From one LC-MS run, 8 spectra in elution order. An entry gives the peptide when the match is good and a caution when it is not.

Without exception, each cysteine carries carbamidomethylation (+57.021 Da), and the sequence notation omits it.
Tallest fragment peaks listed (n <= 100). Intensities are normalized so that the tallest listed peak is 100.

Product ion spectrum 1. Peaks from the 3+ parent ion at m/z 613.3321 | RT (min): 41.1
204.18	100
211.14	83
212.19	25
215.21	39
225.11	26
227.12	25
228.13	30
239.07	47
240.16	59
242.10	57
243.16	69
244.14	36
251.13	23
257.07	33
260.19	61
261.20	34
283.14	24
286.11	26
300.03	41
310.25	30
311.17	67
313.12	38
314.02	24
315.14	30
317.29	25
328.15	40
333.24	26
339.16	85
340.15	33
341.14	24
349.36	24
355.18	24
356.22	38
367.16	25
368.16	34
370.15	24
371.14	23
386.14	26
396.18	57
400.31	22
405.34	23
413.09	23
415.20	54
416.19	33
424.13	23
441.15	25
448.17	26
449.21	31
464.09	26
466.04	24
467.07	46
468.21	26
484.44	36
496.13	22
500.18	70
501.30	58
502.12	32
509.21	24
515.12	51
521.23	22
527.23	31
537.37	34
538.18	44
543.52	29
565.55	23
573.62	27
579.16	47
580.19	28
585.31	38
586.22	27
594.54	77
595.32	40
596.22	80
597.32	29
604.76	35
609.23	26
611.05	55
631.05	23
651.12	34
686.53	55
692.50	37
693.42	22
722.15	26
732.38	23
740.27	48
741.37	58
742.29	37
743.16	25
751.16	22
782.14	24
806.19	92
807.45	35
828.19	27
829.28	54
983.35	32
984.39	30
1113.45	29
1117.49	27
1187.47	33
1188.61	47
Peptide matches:
1) PLQQAIADGDHIYGVIK | 99%
Order not fixed by the main ion series: P1-L2, D8-D10, Y13-G14, I16-K17
Peak labels: 211.14: b2 | 242.10: y2-H2O | 260.19: y2 | 311.17: a3 | 339.16: b3 | 467.07: b4 | 521.23: b5-NH3 | 538.18: b5 | 543.52: y15+++ | 573.62: b11++ | 579.16: y5 | 594.54: y11++ | 651.12: y12++ or b6 | 686.53: y13++ | 692.50: y6 | 722.15: b7 | 740.27: b14++ | 829.28: y7 | 1187.47: y11

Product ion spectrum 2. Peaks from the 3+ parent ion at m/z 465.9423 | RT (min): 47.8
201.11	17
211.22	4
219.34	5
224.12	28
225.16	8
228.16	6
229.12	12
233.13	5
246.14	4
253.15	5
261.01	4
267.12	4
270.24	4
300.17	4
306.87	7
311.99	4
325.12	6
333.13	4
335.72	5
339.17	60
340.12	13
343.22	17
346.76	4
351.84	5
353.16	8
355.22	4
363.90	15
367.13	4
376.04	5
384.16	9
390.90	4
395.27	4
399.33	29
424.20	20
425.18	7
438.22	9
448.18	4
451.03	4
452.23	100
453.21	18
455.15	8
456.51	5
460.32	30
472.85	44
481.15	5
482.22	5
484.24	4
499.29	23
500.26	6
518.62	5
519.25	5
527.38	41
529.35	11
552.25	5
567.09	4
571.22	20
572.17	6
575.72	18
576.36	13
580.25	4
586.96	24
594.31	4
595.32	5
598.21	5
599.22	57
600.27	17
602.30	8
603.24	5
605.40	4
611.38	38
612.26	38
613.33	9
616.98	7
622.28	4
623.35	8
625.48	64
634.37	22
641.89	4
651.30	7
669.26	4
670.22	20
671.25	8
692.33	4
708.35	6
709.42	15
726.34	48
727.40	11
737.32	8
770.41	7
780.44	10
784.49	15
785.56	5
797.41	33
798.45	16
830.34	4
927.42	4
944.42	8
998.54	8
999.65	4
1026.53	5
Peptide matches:
1) QLD[Dehydrated]LFANLRPVK | 85%
Order not fixed by the main ion series: L2-D3
Peak labels: 224.12: b2-H2O | 229.12: y2-NH3 | 246.14: y2 | 339.17: b3 | 343.22: y3 | 363.90: y6++ | 399.33: y7++ | 424.20: a4 | 452.23: b4 | 453.21: b4 M+1 | 472.85: y8++ | 499.29: y4 | 500.26: y4 M+1 | 527.38: b9++ | 529.35: y9++ | 571.22: a5 | 575.72: b10++ | 599.22: b5 | 600.27: b5 M+1 | 612.26: y5 | 613.33: y5 M+1 | 625.48: b11++ | 634.37: y11++ | 670.22: b6 | 671.25: b6 M+1 | 726.34: y6 | 727.40: y6 M+1 | 780.44: y7-NH3 | 784.49: b7 | 785.56: b7 M+1 | 797.41: y7 | 798.45: y7 M+1 | 944.42: y8

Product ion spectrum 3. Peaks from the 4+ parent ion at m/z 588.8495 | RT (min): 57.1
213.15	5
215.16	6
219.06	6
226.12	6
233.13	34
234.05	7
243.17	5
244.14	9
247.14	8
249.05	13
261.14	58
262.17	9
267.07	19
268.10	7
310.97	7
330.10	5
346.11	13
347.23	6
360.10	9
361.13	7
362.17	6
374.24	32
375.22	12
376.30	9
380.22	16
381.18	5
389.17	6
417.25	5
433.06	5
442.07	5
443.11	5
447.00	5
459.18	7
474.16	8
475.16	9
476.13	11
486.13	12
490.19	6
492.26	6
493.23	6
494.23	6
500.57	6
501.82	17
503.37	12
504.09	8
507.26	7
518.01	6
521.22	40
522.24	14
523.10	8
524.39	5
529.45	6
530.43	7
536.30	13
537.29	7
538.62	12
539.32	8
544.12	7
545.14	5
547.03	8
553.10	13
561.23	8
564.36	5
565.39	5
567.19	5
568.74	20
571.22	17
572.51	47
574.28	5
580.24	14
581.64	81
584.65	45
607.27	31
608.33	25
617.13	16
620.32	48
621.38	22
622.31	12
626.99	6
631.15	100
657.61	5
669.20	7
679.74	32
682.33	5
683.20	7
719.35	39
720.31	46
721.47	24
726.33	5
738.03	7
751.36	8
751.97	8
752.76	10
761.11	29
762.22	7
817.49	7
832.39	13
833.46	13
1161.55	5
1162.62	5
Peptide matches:
1) EHILLSK[Butyryl]NVGVPYIVVFLNK | 85%
Order not fixed by the main ion series: E1-H2, L5-N8, N19-K20
Peak labels: 244.14: y2-NH3 | 247.14: b4++ | 249.05: b2-H2O | 261.14: y2 | 267.07: b2 | 360.10: y6++ | 374.24: y3 | 375.22: y3 M+1 | 380.22: b3 | 381.18: b3 M+1 | 475.16: b4-H2O | 503.37: b8++ | 521.22: y4 | 522.24: y4 M+1 | 547.03: y9++ | 553.10: b9++ | 581.64: b10++ | 584.65: parent-H2O++++ | 620.32: y5 | 621.38: y5 M+1 | 631.15: b11++ | 679.74: b12++ | 719.35: y6 | 761.11: b13++ | 817.49: b14++ | 832.39: y7 | 1161.55: b10

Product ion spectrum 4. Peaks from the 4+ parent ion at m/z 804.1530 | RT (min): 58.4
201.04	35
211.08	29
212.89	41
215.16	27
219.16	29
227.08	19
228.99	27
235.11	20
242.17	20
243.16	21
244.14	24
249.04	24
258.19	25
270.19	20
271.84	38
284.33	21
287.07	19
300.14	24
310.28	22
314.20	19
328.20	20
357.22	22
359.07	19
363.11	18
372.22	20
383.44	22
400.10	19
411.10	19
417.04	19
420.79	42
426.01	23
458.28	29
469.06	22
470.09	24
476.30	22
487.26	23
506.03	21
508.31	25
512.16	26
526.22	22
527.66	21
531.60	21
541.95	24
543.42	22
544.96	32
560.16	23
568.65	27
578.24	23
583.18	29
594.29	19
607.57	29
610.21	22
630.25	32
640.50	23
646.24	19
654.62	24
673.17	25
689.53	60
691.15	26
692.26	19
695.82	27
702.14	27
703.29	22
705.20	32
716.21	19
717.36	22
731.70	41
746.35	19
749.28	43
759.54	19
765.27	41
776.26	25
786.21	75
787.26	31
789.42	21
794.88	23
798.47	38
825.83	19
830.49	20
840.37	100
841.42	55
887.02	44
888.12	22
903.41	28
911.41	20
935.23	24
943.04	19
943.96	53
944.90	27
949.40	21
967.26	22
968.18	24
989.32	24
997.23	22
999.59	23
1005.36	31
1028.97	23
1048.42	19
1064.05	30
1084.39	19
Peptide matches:
1) VLGISCISNAAAGILDQPLSHDEVM[Oxidation]EVTEK as its M+1 isotope | 95%
Order not fixed by the main ion series: V1-G3, I4-C6, I7-S8, N9-A11, A12-L15, D16-E26, V27-K30
Peak labels: 242.17: a3 | 270.19: b3 | 476.30: y4 | 630.25: b6 | 830.49: b8 | 887.02: y15++ | 1064.05: y19++

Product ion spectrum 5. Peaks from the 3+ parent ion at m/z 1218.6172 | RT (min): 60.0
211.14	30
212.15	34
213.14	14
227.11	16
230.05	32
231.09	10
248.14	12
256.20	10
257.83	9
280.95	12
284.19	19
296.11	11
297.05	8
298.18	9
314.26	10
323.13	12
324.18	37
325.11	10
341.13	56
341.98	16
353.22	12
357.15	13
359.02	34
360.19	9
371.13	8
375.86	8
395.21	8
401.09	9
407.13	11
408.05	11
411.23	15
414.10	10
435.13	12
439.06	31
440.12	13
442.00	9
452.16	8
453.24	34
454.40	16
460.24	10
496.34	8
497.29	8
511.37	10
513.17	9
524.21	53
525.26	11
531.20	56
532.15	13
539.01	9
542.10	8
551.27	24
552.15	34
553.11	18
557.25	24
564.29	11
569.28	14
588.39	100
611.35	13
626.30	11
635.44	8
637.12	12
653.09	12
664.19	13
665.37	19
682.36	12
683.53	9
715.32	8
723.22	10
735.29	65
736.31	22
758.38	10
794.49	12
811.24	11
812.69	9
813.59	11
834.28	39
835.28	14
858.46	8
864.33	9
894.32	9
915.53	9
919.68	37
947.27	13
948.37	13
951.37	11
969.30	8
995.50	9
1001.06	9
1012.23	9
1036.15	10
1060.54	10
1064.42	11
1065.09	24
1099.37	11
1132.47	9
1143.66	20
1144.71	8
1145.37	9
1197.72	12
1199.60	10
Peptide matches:
1) QTEPIIEASPWGTDGGLLYHAGDTPVIVFGPGETK as its M+1 isotope | 99%
Order not fixed by the main ion series: Q1-T2, P4-I5, A8-S9, P10-D14, G16-L18, Y19-T24, P25-V26, P31-E33, T34-K35
Peak labels: 230.05: b2 | 248.14: y2 | 341.13: b3-H2O | 359.02: b3 | 360.19: b3 M+1 | 439.06: b4-NH3 | 531.20: y5 | 532.15: y5 M+1 | 552.15: b5-NH3 | 569.28: b5 | 588.39: y6 | 682.36: b6 | 735.29: y7 | 736.31: y7 M+1 | 811.24: b7 | 834.28: y8 | 835.28: y8 M+1 | 864.33: b8-H2O | 894.32: y17++ | 947.27: y9 | 951.37: b9-H2O or y18++ | 969.30: b9 | 1036.15: y20++ | 1064.42: y21++ | 1143.66: y11 | 1144.71: y11 M+1

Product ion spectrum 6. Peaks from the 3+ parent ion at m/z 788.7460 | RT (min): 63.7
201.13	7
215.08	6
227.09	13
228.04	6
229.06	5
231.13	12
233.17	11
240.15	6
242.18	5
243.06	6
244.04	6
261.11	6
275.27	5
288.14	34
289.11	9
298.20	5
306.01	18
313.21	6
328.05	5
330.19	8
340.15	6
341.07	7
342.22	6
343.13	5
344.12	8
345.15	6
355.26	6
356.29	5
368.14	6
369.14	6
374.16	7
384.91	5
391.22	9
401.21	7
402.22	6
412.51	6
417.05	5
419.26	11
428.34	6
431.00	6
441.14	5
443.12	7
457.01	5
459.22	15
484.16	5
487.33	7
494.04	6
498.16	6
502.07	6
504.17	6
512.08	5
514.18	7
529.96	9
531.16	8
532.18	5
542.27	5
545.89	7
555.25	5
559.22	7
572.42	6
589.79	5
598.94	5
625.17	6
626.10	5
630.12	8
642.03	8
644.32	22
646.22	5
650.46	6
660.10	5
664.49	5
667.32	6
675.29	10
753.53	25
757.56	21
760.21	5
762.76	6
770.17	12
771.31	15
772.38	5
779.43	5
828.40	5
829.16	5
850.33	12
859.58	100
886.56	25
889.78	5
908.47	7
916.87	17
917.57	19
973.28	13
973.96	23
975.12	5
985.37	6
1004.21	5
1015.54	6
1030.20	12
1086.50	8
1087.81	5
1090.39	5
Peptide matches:
1) GTFIIDPDGVIQTVEINAGGIGR plus a sodium ion in place of a proton (+21.982 Da), site not determined | 90%
Peak labels: 288.14: b3-H2O | 306.01: b3 | 391.22: a4 | 419.26: b4 | 459.22: y5 | 644.32: y7 | 675.29: y13++ | 753.53: y15++ | 757.56: y8 | 859.58: y17++ | 908.47: y9 | 916.87: y18++ | 973.96: y19++ | 1015.54: b10 | 1030.20: y20++

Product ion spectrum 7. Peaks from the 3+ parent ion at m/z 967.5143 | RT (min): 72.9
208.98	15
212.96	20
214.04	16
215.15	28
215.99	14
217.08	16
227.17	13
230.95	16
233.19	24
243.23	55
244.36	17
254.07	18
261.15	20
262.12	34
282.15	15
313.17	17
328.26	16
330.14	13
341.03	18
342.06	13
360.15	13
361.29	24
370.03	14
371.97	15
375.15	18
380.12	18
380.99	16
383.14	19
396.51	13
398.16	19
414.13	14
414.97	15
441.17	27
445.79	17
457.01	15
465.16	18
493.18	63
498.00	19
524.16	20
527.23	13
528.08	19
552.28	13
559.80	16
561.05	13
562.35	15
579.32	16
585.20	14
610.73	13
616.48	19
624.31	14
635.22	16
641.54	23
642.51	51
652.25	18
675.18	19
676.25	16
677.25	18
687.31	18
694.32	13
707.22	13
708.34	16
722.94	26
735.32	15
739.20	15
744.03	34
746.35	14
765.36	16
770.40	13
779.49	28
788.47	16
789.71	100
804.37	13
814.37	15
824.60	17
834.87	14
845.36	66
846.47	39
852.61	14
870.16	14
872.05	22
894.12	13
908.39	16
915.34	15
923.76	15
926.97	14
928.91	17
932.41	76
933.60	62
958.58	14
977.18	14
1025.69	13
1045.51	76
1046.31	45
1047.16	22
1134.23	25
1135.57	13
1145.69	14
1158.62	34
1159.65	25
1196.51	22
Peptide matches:
1) GGHAGIPN[Deamidated]NSIDPIAAAGQIISGLQSVVSR | 45%
2) GGHAGIPNN[Deamidated]SIDPIAAAGQIISGLQSVVSR | 45%
Peak labels for the leading candidate: 262.12: y2 | 361.29: y3 | 380.12: b5 | 493.18: b6 | 744.03: b16++ | 788.47: y7 | 845.36: y8 | 846.47: y8 M+1 | 872.05: b19++ | 932.41: y9 | 1045.51: y10 | 1158.62: y11 | 1159.65: y11 M+1

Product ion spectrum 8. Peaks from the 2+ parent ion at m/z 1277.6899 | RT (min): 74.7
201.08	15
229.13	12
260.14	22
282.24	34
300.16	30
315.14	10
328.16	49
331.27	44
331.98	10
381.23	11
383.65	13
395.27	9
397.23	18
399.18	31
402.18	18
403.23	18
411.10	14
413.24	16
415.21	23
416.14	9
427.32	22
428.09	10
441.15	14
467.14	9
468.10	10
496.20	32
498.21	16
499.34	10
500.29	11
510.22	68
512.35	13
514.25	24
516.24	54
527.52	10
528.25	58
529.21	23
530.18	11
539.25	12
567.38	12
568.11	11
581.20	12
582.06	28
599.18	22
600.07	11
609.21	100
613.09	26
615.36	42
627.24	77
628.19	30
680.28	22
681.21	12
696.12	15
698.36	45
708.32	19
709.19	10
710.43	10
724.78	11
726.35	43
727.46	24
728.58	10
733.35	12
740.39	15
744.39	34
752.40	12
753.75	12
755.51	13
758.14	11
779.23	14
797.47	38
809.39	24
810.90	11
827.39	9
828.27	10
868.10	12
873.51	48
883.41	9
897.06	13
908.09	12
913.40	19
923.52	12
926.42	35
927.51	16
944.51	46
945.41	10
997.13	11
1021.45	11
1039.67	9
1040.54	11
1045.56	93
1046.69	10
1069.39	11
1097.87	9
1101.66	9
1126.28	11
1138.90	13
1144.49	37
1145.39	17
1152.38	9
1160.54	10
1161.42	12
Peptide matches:
1) VSLVDLVAELNQEVTAEEVNAALK | 99%
Peptide ends: one end was not made by the enzyme | Order not fixed by the main ion series: V1-L3, N11-E13, L23-K24
Peak labels: 260.14: y2 | 282.24: b3-H2O | 300.16: b3 | 331.27: y3 | 381.23: b4-H2O | 399.18: b4 | 402.18: y4 | 496.20: b5-H2O | 514.25: b5 | 516.24: y5 | 615.36: y6 | 627.24: b6 | 628.19: b6 M+1 | 698.36: a7 | 708.32: b7-H2O | 709.19: b7-H2O M+1 | 726.35: b7 | 727.46: b7 M+1 | 744.39: y7 | 797.47: b8 | 873.51: y8 | 926.42: b9 | 927.51: b9 M+1 | 944.51: y9 | 945.41: y9 M+1 | 1039.67: b10 | 1045.56: y10 | 1046.69: y10 M+1 | 1144.49: y11 | 1145.39: y11 M+1

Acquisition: Species of origin: Bacillus subtilis subsp. subtilis NCIB 3610 = ATCC 6051 = DSM 10. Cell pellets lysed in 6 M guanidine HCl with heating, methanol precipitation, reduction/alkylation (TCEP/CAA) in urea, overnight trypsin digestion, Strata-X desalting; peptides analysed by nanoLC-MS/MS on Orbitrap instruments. The sample: strain: NCIB 3610; material: pellicle biofilm cells; time: 32 h. Digestion: trypsin. Fragmentation | HCD. The fragment scans are low resolution (about ±0.5 m/z).